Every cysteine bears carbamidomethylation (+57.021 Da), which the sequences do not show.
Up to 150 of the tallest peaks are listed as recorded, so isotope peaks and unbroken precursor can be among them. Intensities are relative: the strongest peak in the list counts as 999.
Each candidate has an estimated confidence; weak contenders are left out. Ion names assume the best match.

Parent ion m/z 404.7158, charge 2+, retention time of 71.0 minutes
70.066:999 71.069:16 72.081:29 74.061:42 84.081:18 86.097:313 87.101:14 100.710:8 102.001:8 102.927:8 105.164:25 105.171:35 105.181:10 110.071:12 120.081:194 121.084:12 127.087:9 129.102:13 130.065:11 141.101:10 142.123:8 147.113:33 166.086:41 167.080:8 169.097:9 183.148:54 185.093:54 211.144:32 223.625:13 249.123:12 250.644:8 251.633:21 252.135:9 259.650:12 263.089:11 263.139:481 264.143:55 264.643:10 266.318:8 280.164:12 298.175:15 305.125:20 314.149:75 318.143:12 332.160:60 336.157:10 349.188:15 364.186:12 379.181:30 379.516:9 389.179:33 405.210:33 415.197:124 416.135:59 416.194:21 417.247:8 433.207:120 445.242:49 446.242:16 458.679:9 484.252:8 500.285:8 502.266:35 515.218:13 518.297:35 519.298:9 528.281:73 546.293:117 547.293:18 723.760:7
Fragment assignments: 166.086 [y1+], 263.139 [y2+], 364.186 [y3+], 211.144 [b2+], 298.175 [b3+], 445.242 [b4+], 546.293 [b5+], 280.164 [b3-H2O+], 528.281 [b5-H2O+], 183.148 [a2+], 417.247 [a4+], 518.297 [a5+], 167.080 [int. PS-H2O], 185.093 [int. PS], 249.123 [int. FT], 314.149 [int. PSF-H2O], 318.143 [int. SFT-H2O], 332.160 [int. PSF], 336.157 [int. SFT], 433.207 [int. PSFT], 70.066 [immonium P], 74.061 [immonium T], 86.097 [immonium L/I], 120.081 [immonium F], 71.069 [immonium P isotope], 87.101 [immonium L/I isotope], 121.084 [immonium F isotope], 264.143 [y2+ isotope], 446.242 [b4+ isotope], 519.298 [a5+ isotope], 547.293 [b5+ isotope]
Possible sequences: {"IPSFTPF": "95%"}
PTMs: none
Elemental formula: C41H57N7O10
Calculated monoisotopic mass: 807.4167 Da
Precursor mass error: +0.4 ppm
Bond coverage: 5 of 6
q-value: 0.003
Protein match: Takeout (PSYICH_LOCUS2767, A0A9P0G9B1)
Protein positions: 60-66
Organism: Psylliodes chrysocephalus

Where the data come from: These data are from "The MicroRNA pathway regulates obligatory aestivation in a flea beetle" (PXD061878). Origin (species): Psylliodes chrysocephalus. Recorded for this sample: material: whole body, adult females (pool of 4). Protein cleavage by trypsin. Note that the data were acquired on Q Exactive with HCD fragmentation.